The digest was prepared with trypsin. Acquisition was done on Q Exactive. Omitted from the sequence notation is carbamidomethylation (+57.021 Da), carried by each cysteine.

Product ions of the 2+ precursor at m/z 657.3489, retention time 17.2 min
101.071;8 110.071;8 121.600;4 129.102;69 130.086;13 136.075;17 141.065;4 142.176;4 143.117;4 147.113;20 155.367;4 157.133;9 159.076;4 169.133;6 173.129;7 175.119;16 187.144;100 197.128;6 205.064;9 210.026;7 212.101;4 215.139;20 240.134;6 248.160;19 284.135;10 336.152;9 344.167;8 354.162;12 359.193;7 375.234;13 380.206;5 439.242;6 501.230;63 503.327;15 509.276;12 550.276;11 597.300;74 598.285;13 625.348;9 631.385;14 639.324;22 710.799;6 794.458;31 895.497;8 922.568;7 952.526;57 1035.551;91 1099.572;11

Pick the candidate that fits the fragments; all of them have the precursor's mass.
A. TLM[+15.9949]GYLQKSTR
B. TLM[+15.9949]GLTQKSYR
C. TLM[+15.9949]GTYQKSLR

Choose C, TLM[+15.9949]GTYQKSLR.

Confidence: 99%
What each peak is:
101.071 → Imm-Q
136.075 → Imm-Y
175.119 → y1
187.144 → a2
197.128 → b2-H2O
215.139 → b2
344.167 → b3-H2O
375.234 → y3
439.242 → y7-H2O²⁺
503.327 → y4
550.276 → y9²⁺
625.348 → precursor-CH4SO²⁺
631.385 → y5
794.458 → y6
895.497 → y7
952.526 → y8
1035.551 → y9-CH4SO
1099.572 → y9